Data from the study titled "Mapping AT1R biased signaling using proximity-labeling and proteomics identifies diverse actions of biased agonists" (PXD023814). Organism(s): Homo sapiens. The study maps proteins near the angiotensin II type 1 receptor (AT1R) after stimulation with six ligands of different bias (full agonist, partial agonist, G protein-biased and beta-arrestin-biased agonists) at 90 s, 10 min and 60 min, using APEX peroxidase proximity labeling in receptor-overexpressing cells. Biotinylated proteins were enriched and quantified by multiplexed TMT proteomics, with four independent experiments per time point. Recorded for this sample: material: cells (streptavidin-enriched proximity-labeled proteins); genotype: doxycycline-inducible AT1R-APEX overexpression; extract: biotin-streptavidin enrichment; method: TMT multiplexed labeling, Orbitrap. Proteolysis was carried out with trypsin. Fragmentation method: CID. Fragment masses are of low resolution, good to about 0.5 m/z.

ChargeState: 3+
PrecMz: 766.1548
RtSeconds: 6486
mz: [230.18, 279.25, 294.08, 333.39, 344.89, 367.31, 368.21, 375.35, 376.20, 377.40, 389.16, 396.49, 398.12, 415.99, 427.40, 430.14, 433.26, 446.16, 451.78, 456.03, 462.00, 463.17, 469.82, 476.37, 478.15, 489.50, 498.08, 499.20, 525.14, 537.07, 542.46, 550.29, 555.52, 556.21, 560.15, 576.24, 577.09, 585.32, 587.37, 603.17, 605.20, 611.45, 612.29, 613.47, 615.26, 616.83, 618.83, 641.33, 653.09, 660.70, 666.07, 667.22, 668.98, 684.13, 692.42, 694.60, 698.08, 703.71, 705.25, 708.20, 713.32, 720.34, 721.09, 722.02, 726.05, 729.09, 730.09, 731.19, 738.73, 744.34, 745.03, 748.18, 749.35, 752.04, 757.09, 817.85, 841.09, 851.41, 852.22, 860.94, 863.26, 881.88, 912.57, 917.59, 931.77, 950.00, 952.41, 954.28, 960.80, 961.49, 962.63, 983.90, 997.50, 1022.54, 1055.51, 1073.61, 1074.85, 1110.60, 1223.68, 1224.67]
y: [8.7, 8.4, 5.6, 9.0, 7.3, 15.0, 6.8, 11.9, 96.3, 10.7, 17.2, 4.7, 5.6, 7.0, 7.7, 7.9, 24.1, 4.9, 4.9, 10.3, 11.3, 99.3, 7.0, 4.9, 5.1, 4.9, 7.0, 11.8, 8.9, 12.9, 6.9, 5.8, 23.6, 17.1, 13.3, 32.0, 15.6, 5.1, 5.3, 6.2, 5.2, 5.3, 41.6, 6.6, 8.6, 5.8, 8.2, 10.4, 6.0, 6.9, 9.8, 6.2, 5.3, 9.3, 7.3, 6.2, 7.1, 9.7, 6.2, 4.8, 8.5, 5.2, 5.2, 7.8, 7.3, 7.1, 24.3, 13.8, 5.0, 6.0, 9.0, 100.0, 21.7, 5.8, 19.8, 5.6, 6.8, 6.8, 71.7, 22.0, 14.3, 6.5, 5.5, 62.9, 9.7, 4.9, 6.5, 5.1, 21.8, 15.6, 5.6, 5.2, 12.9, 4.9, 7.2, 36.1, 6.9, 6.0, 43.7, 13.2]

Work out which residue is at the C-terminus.
It is lysine (K).

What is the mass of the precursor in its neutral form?
Taking the proton mass 1.00728 off the m/z and then multiplying by 3 gives 2295.443 Da.

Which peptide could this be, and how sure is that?
[TMT6plex]-LIVPTIMLLPLTWLSK[TMT6plex]
Estimated probability: 0.99
Other possibilities: -

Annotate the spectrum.
463.17 -> y2; 376.20 -> y1; 852.22 -> b13-H2O^2; 917.59 -> b14^2; 1223.68 -> b9; 612.29 -> b9^2; 1073.61 -> y7; 576.24 -> y3; 860.94 -> b13^2; 556.21 -> b8^2; 577.09 -> y3 isotope; 961.49 -> b15^2; 863.26 -> y5; 1224.67 -> b9 isotope; 997.50 -> b7; 456.03 -> b2; 1055.51 -> y7-H2O; 1110.60 -> b8; 744.34 -> y4-H2O

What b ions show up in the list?
b2, b7, b8, b9, b13, b14 and b15.

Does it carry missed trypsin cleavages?
Count: 0.

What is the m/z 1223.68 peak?
m/z 1223.68 is b9: the first 9 residues (LIVPTIMLL), charge 1+.

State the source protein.
NADH-ubiquinone oxidoreductase chain 4 (MT-ND4, P03905), residues 4 to 19.